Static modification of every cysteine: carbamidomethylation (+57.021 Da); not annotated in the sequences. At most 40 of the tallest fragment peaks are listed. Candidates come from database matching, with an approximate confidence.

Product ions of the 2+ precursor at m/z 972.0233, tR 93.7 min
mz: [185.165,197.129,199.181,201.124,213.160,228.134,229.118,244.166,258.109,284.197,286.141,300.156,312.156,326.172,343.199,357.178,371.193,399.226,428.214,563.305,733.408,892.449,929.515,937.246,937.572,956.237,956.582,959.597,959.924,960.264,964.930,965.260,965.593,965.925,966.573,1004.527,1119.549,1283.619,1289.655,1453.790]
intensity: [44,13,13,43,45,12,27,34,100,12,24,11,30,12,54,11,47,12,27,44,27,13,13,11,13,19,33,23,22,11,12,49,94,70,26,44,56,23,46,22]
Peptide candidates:
1. AADIIGIGIN[+0.9840]GVDAVSELSK (highly likely)
Mods: deamidation on N10
Monoisotopic mass: 1942.0259 Da
Mass error: +3.2 ppm
Cleavages seen: 7 of 19
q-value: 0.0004
Neutral mass: 1942.032 Da
Order taken from the database: A1-D3, I5-I7, G8-I9, G11-D13, A14-V15, S16-K20
Annotated peaks:
  563.31 y5
  733.41 y7 +AV
  1004.53 y10 +GVD
  1119.55 y11 +N[+0.9840]
  1289.66 y13 +GI
  258.11 b3 +AAD
  371.19 b4 +I
  343.20 a4
  228.13 int(GIG)
  284.20 int(IIG)
  286.14 int(GIN[+0.9840])
  300.16 int(ADI)
  399.23 int(DIIG)

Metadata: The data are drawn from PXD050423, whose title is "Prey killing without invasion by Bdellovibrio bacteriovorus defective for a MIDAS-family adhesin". Conditions of this sample: organism: Escherichia coli prey with Bdellovibrio bacteriovorus predator; strain: B. bacteriovorus HD100 Δbd0875 on E. coli S17-1; material: empty bdelloplasts enriched by Percoll gradient; genotype: predator deletion of bd0875 (MIDAS adhesin). The digestion used trypsin. Mass spectrometer Q Exactive, fragmentation HCD.